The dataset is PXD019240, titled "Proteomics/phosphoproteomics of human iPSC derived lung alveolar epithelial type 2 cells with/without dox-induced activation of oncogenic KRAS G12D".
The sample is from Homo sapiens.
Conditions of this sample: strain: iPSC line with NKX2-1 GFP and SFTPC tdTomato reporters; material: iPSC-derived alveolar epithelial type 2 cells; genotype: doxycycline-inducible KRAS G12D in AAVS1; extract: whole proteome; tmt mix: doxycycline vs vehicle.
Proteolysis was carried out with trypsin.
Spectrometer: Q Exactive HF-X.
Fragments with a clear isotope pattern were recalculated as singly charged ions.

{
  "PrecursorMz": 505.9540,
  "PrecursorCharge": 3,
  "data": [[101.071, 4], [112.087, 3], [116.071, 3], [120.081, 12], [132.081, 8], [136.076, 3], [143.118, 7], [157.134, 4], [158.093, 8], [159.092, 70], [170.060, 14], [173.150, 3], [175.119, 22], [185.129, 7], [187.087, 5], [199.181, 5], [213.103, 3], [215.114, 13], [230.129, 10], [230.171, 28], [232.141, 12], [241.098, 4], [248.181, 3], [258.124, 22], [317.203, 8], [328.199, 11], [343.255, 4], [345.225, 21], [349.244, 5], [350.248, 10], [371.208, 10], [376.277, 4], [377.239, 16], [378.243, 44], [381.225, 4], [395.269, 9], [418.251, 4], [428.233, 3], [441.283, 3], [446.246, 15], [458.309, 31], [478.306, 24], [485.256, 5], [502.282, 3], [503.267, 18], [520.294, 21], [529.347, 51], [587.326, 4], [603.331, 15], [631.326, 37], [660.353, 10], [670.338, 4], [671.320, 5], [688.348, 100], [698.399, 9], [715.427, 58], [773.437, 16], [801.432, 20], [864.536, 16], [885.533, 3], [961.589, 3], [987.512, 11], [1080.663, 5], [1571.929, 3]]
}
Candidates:
  [TMT6plex]-SEGQGIWALLGR (near certain)
Modified residues: a TMT 6/10/11-plex tag on the N-terminus
Elemental formula: C65[13C]4H111N18[15N]O19
Calculated mass: 1514.8408 Da
Precursor error: -0.4 ppm
Intensity explained: 73%
Cleavages seen: 11 of 11
Protein match: PHD finger protein 14 (PHF14, O94880)
Protein positions: 677-688
Species: Homo sapiens
What each peak is: 101.071 Imm-Q; 112.087 Imm-R-NH3; 157.134 int AL-CO; 158.093 y1-NH3; 159.092 Imm-W; 175.119 y1; 185.129 int AL; 215.114 y2-NH3; 230.129 int WA-CO; 230.171 intact tag; 232.141 y2; 258.124 int WA; 317.203 b1; 328.199 y3-NH3; 345.225 y3; 371.208 int IWA; 418.251 a2; 428.233 b2-H2O; 441.283 y4-NH3; 446.246 b2; 458.309 y4; 485.256 b3-H2O; 503.267 b3; 529.347 y5; 603.331 a4; 631.326 b4; 660.353 a5; 670.338 b5-H2O; 671.320 b5-NH3; 688.348 b5; 698.399 y6-NH3; 715.427 y6; 773.437 a6; 801.432 b6; 885.533 y8; 987.512 b7